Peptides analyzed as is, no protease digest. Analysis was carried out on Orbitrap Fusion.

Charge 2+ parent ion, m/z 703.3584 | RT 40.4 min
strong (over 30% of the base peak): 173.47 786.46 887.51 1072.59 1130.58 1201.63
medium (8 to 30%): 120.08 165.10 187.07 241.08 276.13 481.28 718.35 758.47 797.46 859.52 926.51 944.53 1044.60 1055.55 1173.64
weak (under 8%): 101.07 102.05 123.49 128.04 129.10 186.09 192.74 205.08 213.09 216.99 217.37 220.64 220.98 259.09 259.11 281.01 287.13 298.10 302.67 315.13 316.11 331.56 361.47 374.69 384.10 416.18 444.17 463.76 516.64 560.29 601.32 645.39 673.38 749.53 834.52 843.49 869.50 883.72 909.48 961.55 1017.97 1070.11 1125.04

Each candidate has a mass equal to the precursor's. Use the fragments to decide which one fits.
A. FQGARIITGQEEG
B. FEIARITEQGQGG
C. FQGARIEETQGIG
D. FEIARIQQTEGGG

Candidate A, FQGARIITGQEEG.

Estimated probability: 99%
Peak annotations: b10 at 1072.59; b7 at 786.46; y11 at 1130.58; b11 at 1201.63; b8 at 887.51; y2-H2O at 187.07; Imm-F at 120.08; a7 at 758.47; b9 at 944.53; int. EE-H2O at 241.08; b2 at 276.13; a10 at 1044.60; a11 at 1173.64; a8 at 859.52; b2-NH3 at 259.11; b8-H2O at 869.50; b5 at 560.29; b6 at 673.38; a6 at 645.39; b11^2 at 601.32; Imm-E at 102.05; int. EE at 259.09; int. TGQE at 416.18; y3-H2O at 316.11; y2 at 205.08; y4-H2O at 444.17; int. TGQ at 287.13; b9-H2O^2 at 463.76; int. GQE at 315.13; Imm-Q at 101.07; int. QG at 186.09